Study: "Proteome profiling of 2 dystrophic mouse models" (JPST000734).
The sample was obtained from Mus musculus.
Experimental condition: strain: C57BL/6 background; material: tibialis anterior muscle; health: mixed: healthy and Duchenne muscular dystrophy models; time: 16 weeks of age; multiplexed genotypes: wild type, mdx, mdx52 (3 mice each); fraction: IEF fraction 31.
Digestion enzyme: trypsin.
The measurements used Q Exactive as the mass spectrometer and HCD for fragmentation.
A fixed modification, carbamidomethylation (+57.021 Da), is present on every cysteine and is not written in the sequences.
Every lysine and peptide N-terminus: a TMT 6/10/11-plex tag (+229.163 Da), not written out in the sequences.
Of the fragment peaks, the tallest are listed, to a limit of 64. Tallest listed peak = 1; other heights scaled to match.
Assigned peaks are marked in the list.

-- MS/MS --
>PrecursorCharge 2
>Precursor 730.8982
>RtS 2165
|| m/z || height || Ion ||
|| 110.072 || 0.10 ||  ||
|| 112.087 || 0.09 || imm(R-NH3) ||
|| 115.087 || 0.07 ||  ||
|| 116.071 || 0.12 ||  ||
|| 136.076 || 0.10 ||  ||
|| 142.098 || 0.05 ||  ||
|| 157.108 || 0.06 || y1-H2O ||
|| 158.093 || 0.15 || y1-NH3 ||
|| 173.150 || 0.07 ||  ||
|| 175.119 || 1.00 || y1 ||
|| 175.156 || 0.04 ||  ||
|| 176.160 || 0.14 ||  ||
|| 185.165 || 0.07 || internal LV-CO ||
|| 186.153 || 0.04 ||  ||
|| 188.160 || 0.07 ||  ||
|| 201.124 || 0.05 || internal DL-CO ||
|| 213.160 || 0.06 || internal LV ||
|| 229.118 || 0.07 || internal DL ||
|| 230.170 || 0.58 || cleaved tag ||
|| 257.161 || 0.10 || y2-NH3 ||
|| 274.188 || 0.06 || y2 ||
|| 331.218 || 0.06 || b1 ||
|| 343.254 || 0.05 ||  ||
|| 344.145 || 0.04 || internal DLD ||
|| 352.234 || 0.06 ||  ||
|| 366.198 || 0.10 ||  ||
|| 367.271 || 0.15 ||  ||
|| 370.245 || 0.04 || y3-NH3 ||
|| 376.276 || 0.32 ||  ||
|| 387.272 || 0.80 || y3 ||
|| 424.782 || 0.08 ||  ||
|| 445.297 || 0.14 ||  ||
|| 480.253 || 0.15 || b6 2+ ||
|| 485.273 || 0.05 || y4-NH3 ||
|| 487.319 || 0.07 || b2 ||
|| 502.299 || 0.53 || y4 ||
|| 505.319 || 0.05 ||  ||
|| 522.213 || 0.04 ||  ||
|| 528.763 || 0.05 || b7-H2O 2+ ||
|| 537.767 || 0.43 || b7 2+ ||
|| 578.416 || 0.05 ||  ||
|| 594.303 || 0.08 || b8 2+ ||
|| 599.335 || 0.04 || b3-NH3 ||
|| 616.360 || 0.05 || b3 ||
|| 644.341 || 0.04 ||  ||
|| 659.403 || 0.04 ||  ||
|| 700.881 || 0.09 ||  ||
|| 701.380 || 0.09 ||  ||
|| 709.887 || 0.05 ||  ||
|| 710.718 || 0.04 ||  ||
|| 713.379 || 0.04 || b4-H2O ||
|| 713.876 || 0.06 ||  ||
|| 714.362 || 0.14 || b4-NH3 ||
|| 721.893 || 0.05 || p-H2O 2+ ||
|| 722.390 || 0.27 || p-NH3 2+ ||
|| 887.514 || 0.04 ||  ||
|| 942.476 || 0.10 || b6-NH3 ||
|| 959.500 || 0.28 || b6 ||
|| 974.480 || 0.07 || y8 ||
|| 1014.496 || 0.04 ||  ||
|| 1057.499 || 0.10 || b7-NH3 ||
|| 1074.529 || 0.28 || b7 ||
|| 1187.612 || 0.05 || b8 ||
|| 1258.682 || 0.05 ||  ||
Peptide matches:
  TREDLDDLVR: almost certain
Formula: C58[13C]4H106N17[15N]O22 | Monoisotopic mass: 1459.7834 Da | Explained intensity: 72% | Bond coverage: 7 of 9 | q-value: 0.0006 | Protein match: L-xylulose reductase (Dcxr, Q91X52) | Residues: 40-49 | Observed mass: 1459.782 Da | Order taken from the database: D4-D6